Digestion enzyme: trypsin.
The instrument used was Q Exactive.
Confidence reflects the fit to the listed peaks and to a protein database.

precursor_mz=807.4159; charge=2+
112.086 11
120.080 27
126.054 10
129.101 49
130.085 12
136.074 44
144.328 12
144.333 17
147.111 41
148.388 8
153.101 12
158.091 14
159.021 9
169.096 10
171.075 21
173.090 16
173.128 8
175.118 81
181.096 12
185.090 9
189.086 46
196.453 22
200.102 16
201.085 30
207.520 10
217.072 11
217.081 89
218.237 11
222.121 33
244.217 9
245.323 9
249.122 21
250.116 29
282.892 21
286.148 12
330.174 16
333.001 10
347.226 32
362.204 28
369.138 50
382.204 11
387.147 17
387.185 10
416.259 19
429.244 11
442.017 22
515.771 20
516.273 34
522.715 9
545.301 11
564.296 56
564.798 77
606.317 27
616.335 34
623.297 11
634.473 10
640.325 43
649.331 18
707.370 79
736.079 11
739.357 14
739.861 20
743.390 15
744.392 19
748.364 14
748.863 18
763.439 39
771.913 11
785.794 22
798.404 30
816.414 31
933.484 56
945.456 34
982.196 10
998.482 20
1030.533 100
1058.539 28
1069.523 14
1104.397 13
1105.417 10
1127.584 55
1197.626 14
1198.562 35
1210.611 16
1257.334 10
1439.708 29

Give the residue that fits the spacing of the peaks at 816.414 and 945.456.
The spacing comes out at 129.042. That corresponds to glutamate (E), residue mass 129.043.

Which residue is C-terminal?
R = arginine.

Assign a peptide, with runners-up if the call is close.
  AEAQRIEAEAELQR (confidence 0.99)

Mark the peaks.
y1: 175.118
y3: 416.259
y4: 545.301
y5: 616.335
y7: 816.414
y8: 945.456
y9: 1058.539
y12 2+: 707.370
b2: 201.085
b7: 798.404
b9: 998.482
b10: 1069.523
b11: 1198.562
b13: 1439.708
y1-NH3: 158.091
y2-NH3: 286.148
a2: 173.090
imm. R-NH3: 112.086